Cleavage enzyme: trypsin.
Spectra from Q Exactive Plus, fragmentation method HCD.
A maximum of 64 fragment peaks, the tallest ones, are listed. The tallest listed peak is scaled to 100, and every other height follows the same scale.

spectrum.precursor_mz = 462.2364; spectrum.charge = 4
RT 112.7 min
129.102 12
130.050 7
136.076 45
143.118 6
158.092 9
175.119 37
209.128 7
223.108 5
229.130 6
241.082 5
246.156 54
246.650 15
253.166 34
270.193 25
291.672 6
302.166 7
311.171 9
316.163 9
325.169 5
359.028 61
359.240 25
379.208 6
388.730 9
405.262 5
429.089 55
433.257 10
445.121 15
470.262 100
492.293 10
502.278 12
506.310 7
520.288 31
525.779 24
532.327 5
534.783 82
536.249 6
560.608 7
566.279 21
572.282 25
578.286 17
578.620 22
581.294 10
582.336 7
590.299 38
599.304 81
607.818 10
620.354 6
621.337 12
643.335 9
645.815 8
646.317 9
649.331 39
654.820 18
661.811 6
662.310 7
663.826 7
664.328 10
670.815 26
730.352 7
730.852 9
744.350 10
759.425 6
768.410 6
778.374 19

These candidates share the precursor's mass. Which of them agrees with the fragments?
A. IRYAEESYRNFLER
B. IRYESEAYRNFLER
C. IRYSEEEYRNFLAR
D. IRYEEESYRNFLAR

C, namely IRYSEEEYRNFLAR.

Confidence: 99%
Ion assignments: y1 = 175.12 | y2 = 246.16 | y3 = 359.24 | y4 = 506.31 | y5 = 620.35 | y6^2 = 388.73 | y7^2 = 470.26 | y8^2 = 534.78 | y9^2 = 599.30 | y10^2 = 663.83 | y13^3 = 578.29 | b2 = 270.19 | b3 = 433.26 | b4 = 520.29 | b5 = 649.33 | b5^2 = 325.17 | b6 = 778.37 | b10^2 = 670.82 | b11^2 = 744.35 | y1-NH3 = 158.09 | y2-NH3 = 229.13 | y5-NH3^2 = 302.17 | y6-NH3 = 759.43 | y8-H2O^2 = 525.78 | y9-H2O^2 = 590.30 | y10-H2O^2 = 654.82 | b2-NH3 = 253.17 | b4-H2O = 502.28 | b5-H2O^2 = 316.16 | b10-H2O^2 = 661.81 | a3 = 405.26 | a4 = 492.29 | a5 = 621.34 | int(RYSE) = 536.25 | Y immonium = 136.08 | y13^3 13C = 578.62 | b10-H2O^2 13C = 662.31 | y10^2 13C = 664.33